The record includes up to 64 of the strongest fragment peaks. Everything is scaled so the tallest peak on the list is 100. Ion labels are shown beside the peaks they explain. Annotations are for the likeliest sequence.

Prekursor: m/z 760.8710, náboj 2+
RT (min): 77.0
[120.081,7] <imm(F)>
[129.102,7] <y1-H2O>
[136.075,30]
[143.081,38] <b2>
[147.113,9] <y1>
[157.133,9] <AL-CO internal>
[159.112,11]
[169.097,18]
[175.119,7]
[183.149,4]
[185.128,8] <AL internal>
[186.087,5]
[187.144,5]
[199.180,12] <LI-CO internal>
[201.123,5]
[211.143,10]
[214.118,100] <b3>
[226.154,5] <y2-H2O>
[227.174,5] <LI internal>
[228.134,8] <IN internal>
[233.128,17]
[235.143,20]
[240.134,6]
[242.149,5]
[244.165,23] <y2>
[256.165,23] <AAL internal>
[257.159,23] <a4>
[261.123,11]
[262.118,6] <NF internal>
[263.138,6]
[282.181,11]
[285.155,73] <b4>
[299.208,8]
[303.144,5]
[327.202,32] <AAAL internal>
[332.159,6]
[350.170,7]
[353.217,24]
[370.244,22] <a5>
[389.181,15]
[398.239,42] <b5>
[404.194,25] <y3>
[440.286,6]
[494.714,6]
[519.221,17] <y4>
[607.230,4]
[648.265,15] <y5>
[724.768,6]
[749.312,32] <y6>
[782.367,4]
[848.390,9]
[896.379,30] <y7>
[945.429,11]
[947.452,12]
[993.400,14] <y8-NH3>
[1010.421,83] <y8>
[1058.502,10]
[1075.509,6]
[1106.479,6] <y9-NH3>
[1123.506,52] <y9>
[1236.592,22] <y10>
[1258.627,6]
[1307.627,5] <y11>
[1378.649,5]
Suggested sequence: AAAALINFTEDC[Carbamidomethyl]PK [secure]
Precursor error: -4.4 ppm | Intensity explained: 70% | Backbone bonds with an ion: 12 of 13 | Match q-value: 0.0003 | Source protein: Importin-5 (IPO5, O00410) | Residues: 462-475 | Cleavage: one end was not made by the enzyme | Stretches of unproven order: none

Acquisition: The sample derives from Homo sapiens. Sample details: strain: hTERT ipn02.3 2lambda Schwann cell line; material: cultured Schwann cells; genotype: NF2 knockout; clone: NF2 knockout clone 3; medium: DMEM with 10% fetal bovine serum; extract: multiplexed kinase inhibitor bead (MIB) enrichment. Digestion enzyme: trypsin. The instrument in this experiment was Q Exactive HF; ions were fragmented by HCD.